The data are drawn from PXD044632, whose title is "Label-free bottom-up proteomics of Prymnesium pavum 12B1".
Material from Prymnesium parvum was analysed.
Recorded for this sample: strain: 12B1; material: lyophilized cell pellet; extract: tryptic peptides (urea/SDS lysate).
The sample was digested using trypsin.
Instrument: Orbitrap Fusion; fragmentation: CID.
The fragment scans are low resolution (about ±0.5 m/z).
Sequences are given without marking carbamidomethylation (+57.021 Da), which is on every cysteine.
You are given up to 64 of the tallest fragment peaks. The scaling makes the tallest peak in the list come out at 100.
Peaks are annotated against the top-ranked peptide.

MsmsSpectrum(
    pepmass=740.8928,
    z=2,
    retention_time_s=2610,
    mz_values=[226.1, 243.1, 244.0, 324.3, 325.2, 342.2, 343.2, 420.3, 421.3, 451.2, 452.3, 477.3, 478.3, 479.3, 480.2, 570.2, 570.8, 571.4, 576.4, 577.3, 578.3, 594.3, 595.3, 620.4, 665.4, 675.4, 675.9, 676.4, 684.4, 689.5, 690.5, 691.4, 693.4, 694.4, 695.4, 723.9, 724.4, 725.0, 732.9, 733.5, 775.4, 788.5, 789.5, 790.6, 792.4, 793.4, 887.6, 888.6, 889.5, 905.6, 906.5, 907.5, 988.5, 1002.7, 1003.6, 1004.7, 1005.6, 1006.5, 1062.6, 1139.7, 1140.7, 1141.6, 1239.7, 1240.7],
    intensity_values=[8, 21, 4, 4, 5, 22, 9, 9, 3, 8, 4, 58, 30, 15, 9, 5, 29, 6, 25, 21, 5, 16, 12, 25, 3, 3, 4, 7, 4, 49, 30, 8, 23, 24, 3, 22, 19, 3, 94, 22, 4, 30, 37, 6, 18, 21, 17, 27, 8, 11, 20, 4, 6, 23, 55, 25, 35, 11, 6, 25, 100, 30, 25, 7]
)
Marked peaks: y(4) at 420.3, y(5) +G at 477.3, y(6) +V at 576.4, y(7) +L at 689.5, y(8) +V at 788.5, y(10) +DV at 1002.7, y(11) +H at 1139.7, b(2) +NQ at 243.1, b(3) +V at 342.2, b(4) +H at 479.3, b(5) +D at 594.3, b(6) +V at 693.4, b(7) +V at 792.4, b(8) +L at 905.6, b(9) +V at 1004.7, b(2)-NH3 at 226.1, b(3)-H2O at 324.3, b(3)-NH3 at 325.2, b(6)-H2O at 675.4, b(6)-NH3 at 676.4, b(7)-NH3 at 775.4, b(8)-NH3 at 888.6, a(4) at 451.2, a(6) at 665.4, y(9) or b(8)-H2O at 887.6, parent-NH3^2+ at 732.9, y(4) isotope at 421.3, b(8)-NH3 isotope at 889.5
Matches:
1. NQVHDVVLVGGSTR | high, 99%
Molecular formula: C62H105N21O21; Theoretical neutral mass: 1479.7794 Da; Error: -5.6 ppm; Explained intensity: 46%; Backbone bonds with an ion: 9 of 13; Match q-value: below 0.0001; Observed mass: 1479.771 Da